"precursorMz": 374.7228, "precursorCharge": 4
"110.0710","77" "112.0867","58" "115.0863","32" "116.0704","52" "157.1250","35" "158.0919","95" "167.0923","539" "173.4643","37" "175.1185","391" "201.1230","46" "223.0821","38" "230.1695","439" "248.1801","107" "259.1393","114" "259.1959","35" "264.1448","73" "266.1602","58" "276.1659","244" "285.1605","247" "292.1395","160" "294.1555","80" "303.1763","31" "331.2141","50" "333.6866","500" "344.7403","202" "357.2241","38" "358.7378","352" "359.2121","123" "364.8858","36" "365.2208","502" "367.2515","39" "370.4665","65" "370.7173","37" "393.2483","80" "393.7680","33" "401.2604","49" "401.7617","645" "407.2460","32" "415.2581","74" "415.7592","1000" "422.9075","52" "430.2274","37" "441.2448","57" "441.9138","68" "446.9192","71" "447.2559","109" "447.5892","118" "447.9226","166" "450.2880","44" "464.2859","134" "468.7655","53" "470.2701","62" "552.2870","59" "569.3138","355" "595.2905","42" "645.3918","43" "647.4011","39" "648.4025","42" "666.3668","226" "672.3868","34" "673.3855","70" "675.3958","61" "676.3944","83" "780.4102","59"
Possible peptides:
#1 (+229.16)-EK(+229.16)NPH(+57.02)VTR (75%)
Neutral mass: 1494.862 Da
Assignments:
"110.0710","77"(immonium H) "112.0867","58"(immonium R-NH3) "115.0863","32"(none) "116.0704","52"(none) "157.1250","35"(none) "158.0919","95"(y1-NH3) "167.0923","539"(none) "173.4643","37"(none) "175.1185","391"(y1) "201.1230","46"(int VT) "223.0821","38"(none) "230.1695","439"(intact tag) "248.1801","107"(none) "259.1393","114"(y2-NH3) "259.1959","35"(none) "264.1448","73"(int PH(+57.02)-CO) "266.1602","58"(int H(+57.02)V-CO) "276.1659","244"(y2) "285.1605","247"(y4 2+) "292.1395","160"(int PH(+57.02)) "294.1555","80"(int H(+57.02)V) "303.1763","31"(none) "331.2141","50"(a1) "333.6866","500"(y5 2+) "344.7403","202"(none) "357.2241","38"(y3-H2O) "358.7378","352"(b2 2+) "359.2121","123"(b1) "364.8858","36"(none) "365.2208","502"(none) "367.2515","39"(none) "370.4665","65"(parent-NH3 4+) "370.7173","37"(parent-NH3 4+ 13C) "393.2483","80"(none) "393.7680","33"(none) "401.2604","49"(none) "401.7617","645"(none) "407.2460","32"(b3-NH3 2+) "415.2581","74"(none) "415.7592","1000"(b3 2+) "422.9075","52"(none) "430.2274","37"(none) "441.2448","57"(none) "441.9138","68"(none) "446.9192","71"(none) "447.2559","109"(none) "447.5892","118"(none) "447.9226","166"(none) "450.2880","44"(none) "464.2859","134"(b4 2+) "468.7655","53"(none) "470.2701","62"(none) "552.2870","59"(y4-NH3) "569.3138","355"(y4) "595.2905","42"(none) "645.3918","43"(none) "647.4011","39"(none) "648.4025","42"(none) "666.3668","226"(y5) "672.3868","34"(none) "673.3855","70"(none) "675.3958","61"(none) "676.3944","83"(none) "780.4102","59"(y6)

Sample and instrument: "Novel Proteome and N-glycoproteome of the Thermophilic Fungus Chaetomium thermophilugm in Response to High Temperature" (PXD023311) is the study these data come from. The material is from Thermochaetoides thermophila. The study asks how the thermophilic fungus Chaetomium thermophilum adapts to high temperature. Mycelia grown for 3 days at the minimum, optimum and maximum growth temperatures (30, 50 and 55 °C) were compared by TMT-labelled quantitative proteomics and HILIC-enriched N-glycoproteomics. Sample details: strain: CGMCC 3.17990; material: mycelium; medium: CCM medium; time: 3 days growth; temperature: 30, 50 and 55 °C mixed in one TMT set; fraction: 7. Digestion: trypsin. Measured on Q Exactive Plus (HCD).